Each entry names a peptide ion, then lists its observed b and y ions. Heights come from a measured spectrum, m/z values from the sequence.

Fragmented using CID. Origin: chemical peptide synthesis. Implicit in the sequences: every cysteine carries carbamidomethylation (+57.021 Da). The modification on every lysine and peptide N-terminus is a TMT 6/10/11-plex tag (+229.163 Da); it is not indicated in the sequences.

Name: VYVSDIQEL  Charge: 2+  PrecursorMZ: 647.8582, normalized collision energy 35
261.145	0.17 y2
329.239	0.04 b1
389.203	0.26 y3
492.302	0.04 b2
591.370	0.48 b3
617.314	0.04 y5
678.402	0.09 b4
704.346	0.09 y6
793.429	0.30 b5
906.513	1.00 b6
966.478	0.04 y8
1034.572	0.87 b7
1163.615	0.09 b8

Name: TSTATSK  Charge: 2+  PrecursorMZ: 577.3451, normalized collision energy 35
331.218	0.44 b1
376.276	0.44 y1
418.250	0.33 b2
463.308	0.56 y2
519.298	0.44 b3
564.355	0.67 y3
590.335	0.33 b4
635.393	0.56 y4
691.382	0.33 b5
736.440	0.44 y5
778.414	0.22 b6
823.472	1.00 y6

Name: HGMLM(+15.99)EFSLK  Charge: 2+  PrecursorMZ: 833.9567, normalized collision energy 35
376.276	1.00 y1
489.360	0.50 y2
576.392	0.25 y3
668.375	0.25 b4
723.460	0.50 y4
815.411	0.75 b5
1291.638	0.50 b9
1300.684	0.25 y9

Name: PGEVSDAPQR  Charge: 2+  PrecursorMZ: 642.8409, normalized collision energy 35
384.244	0.01 b2
400.230	0.03 y3
471.267	0.94 y4
513.287	0.10 b3
612.355	0.05 b4
673.326	0.02 y6
699.387	0.02 b5
772.395	0.06 y7
814.414	1.00 b6
885.452	0.12 b7
958.459	0.02 y9
1110.563	0.04 b9